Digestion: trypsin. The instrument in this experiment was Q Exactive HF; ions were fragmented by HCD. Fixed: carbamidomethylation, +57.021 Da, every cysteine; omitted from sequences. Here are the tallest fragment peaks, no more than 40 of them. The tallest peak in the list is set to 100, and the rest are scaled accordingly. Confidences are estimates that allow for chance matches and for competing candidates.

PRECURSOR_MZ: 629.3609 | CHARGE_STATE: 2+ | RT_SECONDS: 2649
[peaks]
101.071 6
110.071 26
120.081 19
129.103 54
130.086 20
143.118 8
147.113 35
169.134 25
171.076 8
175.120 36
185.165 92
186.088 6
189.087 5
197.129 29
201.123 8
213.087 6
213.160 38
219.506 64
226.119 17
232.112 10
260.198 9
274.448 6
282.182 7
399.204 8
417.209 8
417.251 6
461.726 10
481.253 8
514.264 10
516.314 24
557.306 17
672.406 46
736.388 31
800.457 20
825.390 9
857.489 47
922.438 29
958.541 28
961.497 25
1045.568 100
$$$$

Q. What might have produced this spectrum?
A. VLSTGQGVVLER, secure

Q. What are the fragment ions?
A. 1045.568 -> y10, 185.165 -> a2, 857.489 -> y8, 672.406 -> y6, 213.160 -> b2, 175.120 -> y1, 958.541 -> y9, 516.314 -> y4, 800.457 -> y7, 201.123 -> internal LS, 171.076 -> internal ST-H2O, 282.182 -> b3-H2O, 186.088 -> internal GQ, 417.251 -> y3, 101.071 -> immonium Q, 189.087 -> internal ST

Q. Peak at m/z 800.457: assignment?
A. m/z 800.457 is assigned as y7, that is, the last 7 residues (QGVVLER), charge 1+.

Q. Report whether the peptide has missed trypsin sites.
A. No, none.